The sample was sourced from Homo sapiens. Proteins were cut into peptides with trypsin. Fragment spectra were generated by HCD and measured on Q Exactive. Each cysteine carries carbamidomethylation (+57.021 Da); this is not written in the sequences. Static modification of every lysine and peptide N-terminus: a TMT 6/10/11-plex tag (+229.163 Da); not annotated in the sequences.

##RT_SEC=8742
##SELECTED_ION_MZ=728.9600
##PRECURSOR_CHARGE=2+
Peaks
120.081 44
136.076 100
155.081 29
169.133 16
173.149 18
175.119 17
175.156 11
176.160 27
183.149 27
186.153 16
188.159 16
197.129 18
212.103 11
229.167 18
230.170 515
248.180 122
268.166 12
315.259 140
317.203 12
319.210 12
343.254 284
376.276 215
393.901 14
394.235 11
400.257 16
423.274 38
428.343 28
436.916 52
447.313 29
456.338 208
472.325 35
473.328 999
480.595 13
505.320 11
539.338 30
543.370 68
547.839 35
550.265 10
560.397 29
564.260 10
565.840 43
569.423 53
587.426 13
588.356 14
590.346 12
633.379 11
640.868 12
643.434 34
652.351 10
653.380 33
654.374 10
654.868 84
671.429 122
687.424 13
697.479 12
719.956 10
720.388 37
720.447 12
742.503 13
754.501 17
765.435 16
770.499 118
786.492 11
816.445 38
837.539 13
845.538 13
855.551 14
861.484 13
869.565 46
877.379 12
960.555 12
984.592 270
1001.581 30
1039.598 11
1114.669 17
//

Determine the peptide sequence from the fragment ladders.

In neutral form, the 2+ precursor at m/z 728.9600 has a mass of 1455.905 Da.

Start at 19.018 (water plus a proton) and follow the y series from the C-terminus:
y1 376.276: +357.258 = K(+229.16)
y2 473.328: +97.052 = P
y3 588.356: +115.028 = D
y4 687.424: +99.068 = V
y5 786.492: +99.068 = V
y7 1001.581: +215.089 = a gap consistent with N + T, or Q + S
y8 1114.669: +113.088 = L/I
From the end of the y ladder to the whole peptide (MH+): 342.24 = L/I with the terminal +229.16

b series, N-terminal residue first, counted from a proton (1.007):
b1 343.254: +342.247 = L/I with the terminal +229.16
b2 456.338: +113.084 = L/I
b3 543.370: +87.032 = S
b4 671.429: +128.059 = Q
b5 770.499: +99.070 = V
b6 869.565: +99.066 = V
b7 984.592: +115.027 = D
Final b -> MH+ less water: 454.31 = a gap consistent with K(+229.16) + P

The peptide IISQVVDPK is the match, with a theoretical mass of 1455.907 Da. The ladders do not distinguish L from I.

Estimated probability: 99%
Matched peaks: {"376.276": "y1", "473.328": "y2", "588.356": "y3", "687.424": "y4", "786.492": "y5", "1001.581": "y7", "1114.669": "y8", "343.254": "b1", "456.338": "b2", "543.370": "b3", "671.429": "b4", "770.499": "b5", "869.565": "b6", "984.592": "b7", "315.259": "a1", "428.343": "a2", "643.434": "a4", "742.503": "a5", "719.956": "p-H2O++", "720.447": "p-NH3++", "230.170": "tag ion"}